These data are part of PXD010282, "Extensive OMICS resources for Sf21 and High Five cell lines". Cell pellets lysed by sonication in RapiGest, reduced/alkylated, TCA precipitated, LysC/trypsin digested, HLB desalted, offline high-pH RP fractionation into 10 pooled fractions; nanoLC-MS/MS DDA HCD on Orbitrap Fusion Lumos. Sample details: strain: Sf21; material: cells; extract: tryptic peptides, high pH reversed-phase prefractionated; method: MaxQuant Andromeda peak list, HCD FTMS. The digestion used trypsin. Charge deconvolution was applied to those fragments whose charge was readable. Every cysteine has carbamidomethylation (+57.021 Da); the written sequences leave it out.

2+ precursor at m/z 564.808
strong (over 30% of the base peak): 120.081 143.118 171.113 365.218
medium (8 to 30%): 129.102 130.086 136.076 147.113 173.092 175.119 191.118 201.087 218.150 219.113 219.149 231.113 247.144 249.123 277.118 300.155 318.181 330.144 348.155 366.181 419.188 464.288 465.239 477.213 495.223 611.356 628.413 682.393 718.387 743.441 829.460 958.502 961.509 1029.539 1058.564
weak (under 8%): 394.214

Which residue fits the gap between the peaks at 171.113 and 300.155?
gap=129.042; residue=glutamate (E); residue mass=129.043

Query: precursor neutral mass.
Evaluating 2 × (m/z − 1.00728) gives 1127.601 Da.

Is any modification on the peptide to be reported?
None.

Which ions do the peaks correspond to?
y1 +K = 147.113 | y2 +A = 218.150 | y3 +F = 365.218 | y4 +V = 464.288 | y5 +F = 611.356 | y6 +A = 682.393 | y7 +F = 829.460 | y8 +E = 958.502 | y9 +A = 1029.539 | b2 +VA = 171.113 | b3 +E = 300.155 | y1-H2O = 129.102 | y1-NH3 = 130.086 | a2 = 143.118 | int AE-CO = 173.092 | int FA-CO = 191.118 | int AE = 201.087 | int FA = 219.113 | int FV-CO = 219.149 | int FV = 247.144 | int EF-CO = 249.123 | int EF = 277.118 | int AFV = 318.181 | int AEF-H2O = 330.144 | int AEF = 348.155 | int FAF = 366.181 | int FVF = 394.214 | int EFAF = 495.223 | immonium F = 120.081

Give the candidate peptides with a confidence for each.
{"VAEFAFVFAK": "99%"}

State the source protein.
Isocitrate dehydrogenase [NAD] subunit, mitochondrial (SFRICE_015578, A0A2H1W2T3, Spodoptera frugiperda), residues 212 to 221; number of other genes with the same peptide: 1.